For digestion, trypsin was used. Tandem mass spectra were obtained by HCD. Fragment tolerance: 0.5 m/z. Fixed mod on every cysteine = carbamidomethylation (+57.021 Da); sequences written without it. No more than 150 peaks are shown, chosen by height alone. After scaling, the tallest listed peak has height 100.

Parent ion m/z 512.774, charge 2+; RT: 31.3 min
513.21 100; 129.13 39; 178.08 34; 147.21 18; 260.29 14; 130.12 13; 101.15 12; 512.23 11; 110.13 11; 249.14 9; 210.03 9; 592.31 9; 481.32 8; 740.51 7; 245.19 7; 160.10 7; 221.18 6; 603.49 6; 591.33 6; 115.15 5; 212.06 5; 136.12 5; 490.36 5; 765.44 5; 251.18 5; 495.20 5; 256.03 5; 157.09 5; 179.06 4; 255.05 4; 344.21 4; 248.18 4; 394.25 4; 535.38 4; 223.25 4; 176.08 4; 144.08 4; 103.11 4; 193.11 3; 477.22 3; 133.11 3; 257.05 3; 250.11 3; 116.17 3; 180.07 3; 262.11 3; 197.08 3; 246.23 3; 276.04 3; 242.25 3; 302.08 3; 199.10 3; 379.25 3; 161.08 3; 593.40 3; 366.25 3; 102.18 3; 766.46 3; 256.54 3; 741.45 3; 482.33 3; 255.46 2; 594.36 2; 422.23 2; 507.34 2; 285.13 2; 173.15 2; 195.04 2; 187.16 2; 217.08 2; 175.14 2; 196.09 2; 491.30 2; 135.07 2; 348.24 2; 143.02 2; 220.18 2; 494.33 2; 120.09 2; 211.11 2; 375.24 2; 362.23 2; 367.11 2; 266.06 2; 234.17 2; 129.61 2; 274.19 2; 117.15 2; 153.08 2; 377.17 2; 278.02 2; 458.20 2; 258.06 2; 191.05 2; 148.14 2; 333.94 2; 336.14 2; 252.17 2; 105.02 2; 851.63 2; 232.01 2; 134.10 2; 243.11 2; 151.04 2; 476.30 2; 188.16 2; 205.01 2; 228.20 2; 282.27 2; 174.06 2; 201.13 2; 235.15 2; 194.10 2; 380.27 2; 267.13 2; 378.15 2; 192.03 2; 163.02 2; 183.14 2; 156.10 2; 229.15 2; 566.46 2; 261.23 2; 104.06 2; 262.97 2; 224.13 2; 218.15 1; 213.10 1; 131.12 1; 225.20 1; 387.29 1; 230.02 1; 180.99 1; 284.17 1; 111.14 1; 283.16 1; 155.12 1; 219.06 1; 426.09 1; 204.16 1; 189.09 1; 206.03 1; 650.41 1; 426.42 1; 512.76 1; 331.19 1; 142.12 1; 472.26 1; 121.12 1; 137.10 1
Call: GVQHLDDLK
Assignment confidence: confident
Also possible: none in contention
Modifications: none
Theoretical neutral mass: 1023.5349 Da
Bond coverage: 7 of 8
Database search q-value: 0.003
Precursor neutral mass: 1023.533 Da
Peptide ends: one end was not made by the enzyme
Residues the ladder does not order: G1-V2
Labelled peaks:
imm H 110.13
a2 129.13
y1 147.21
b2 157.09
y2 260.29
y3 375.24
b4 422.23
y4 490.36
y4 13C 491.30
b5 535.38
y5 603.49
b6 650.41
y6 740.51
y6 13C 741.45
b7 765.44
b7 13C 766.46